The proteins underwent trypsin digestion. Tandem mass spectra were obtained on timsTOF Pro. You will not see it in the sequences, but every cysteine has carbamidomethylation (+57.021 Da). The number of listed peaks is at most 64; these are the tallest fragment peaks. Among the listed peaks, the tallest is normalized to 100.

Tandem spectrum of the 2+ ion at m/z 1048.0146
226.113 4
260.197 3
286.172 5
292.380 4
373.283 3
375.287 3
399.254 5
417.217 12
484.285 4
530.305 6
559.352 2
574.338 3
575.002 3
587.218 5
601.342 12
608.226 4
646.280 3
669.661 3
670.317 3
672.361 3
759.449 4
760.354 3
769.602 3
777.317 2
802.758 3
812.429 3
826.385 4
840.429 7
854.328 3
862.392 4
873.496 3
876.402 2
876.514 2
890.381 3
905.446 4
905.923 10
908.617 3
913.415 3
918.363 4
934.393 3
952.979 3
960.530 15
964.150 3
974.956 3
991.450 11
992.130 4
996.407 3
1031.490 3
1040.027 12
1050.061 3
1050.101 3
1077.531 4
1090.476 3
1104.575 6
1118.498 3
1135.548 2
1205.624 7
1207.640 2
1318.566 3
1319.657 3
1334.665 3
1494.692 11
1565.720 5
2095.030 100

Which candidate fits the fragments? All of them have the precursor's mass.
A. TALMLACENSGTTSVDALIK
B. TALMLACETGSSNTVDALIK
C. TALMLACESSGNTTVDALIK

Answer: B
Matching the b and y ions to the spectrum gives 12 for A, 17 for B and 13 for C.

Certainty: firm, 99%
Explained peaks:
ion	m/z
y2	260.197
b3	286.172
y3	373.283
b4	417.217
b5	530.305
y5	559.352
b6	601.342
y7	759.449
y8	873.496
y17^2	905.446
y18-18^2	952.979
y9	960.530
b9	991.450
y11	1104.575
y12	1205.624
b13-18	1318.566
y13	1334.665
y14	1494.692
y15	1565.720
prec	2095.030